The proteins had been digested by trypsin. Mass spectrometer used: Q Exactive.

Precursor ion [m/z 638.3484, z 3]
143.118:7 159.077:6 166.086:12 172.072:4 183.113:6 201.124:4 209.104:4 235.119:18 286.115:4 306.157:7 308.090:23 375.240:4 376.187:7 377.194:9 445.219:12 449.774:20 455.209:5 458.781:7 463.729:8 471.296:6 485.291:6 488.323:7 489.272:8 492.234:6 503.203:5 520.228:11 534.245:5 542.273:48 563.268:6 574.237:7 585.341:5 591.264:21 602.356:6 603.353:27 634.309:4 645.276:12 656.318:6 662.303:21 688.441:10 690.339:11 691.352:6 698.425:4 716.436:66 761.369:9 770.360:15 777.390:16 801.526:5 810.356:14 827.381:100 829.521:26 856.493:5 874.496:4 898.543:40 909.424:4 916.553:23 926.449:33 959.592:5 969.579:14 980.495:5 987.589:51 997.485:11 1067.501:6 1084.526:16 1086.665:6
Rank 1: KVFLDLLSAVGNNPHAAF, probability 0.99
Formula: C89H137N23O24; Monoisotopic mass: 1912.0207 Da; Mass error: +1.4 ppm; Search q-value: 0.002; Measured neutral mass: 1912.023 Da; Peptide ends: one end was not made by the enzyme; Order taken from the database: K1-F3, H15-A17
Peak identities:
mz,ion
827.381,y8
716.436,b6
987.589,b9
542.273,y5
898.543,b8-H2O
926.449,y9
603.353,b5
829.521,b7
916.553,b8
449.774,b8-H2O++
235.119,internal-PH
1084.526,y11
770.360,y7
810.356,y8-NH3
969.579,b9-H2O
166.086,y1
445.219,y4
997.485,y10
688.441,a6
377.194,internal-PHAA
489.272,internal-FLDL
463.729,y9++
488.323,b4
458.781,b8++
376.187,internal-FLD
306.157,internal-PHA
656.318,y6
183.113,internal-LS-H2O
471.296,b4-NH3
159.077,internal-SA
1067.501,y11-NH3
1086.665,b10
485.291,b9-H2O++
801.526,a7
534.245,y11-NH3++
959.592,a9
585.341,b5-H2O
209.104,internal-HA
909.424,y9-NH3
286.115,internal-GNN
698.425,b6-H2O
201.124,internal-LS
172.072,internal-GN
375.240,b3